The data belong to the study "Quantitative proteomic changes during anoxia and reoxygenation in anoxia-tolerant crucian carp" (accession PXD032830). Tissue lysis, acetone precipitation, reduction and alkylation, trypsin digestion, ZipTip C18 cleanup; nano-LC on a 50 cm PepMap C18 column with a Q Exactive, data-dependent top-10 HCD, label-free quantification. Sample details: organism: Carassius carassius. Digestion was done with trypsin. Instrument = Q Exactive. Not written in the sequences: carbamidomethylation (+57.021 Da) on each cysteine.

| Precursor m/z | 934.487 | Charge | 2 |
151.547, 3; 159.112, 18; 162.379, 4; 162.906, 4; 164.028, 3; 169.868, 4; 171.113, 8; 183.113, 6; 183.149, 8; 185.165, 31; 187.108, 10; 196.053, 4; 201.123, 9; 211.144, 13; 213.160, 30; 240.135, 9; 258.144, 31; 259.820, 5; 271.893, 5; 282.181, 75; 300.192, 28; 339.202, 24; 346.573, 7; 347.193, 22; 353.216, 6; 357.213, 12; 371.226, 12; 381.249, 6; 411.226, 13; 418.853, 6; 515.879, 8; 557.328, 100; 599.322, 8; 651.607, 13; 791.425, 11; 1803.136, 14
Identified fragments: 347.193 = y3 | 557.328 = y5 | 791.425 = y7 | 213.160 = b2 | 300.192 = b3 | 258.144 = y2-H2O | 282.181 = b3-H2O | 381.249 = b4-H2O | 185.165 = a2 | 159.112 = int(SV-CO) | 171.113 = int(VA) | 183.113 = int(LS-H2O) | 183.149 = int(PL-CO) | 187.108 = int(SV) | 201.123 = int(LS) | 211.144 = int(PL) | 357.213 = int(SVAV) | 371.226 = int(LSVA) | 411.226 = int(PLAE)
Possible peptides:
#1 VLSVAVETDYSFPLAEK: 90%
Modifications: none
Neutral mass: 1866.959 Da
Residues the ladder does not order: V1-L2, V4-Y10, S11-F12, P13-L14, A15-K17